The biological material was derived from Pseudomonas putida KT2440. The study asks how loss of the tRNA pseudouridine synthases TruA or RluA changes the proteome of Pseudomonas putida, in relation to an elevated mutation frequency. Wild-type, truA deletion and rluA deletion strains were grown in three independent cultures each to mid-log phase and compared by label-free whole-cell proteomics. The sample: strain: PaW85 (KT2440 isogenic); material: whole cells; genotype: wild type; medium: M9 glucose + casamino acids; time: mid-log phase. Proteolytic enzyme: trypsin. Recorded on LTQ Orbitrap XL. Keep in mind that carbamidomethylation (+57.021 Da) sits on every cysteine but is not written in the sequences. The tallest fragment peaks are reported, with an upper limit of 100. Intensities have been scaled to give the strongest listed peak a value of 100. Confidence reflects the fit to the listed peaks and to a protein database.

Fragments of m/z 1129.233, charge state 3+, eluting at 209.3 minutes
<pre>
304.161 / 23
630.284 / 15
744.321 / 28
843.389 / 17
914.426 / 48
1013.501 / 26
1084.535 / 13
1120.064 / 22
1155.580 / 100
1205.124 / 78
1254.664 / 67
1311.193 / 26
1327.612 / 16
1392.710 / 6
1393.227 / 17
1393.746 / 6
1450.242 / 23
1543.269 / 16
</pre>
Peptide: TAEGQDYLVVATTRPETLLGDAAVAVNPNDER (90%)
Monoisotopic mass: 3384.6797 Da
Bond coverage: 15 of 31
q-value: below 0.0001
Source protein: Valine--tRNA ligase (valS, Q88P76)
Protein positions: 207-238
Taxon: Pseudomonas putida
Precursor neutral mass: 3384.677 Da
Peak assignments: y2 at 304.16, y5 at 630.28, y6 at 744.32, y7 at 843.39, y8 at 914.43, y9 at 1013.50, y10 at 1084.54, y21²⁺ at 1120.06, y11 at 1155.58, y23²⁺ at 1205.12, y24²⁺ at 1254.66, y25²⁺ at 1311.19, y13 at 1327.61, y26²⁺ at 1392.71, y27²⁺ at 1450.24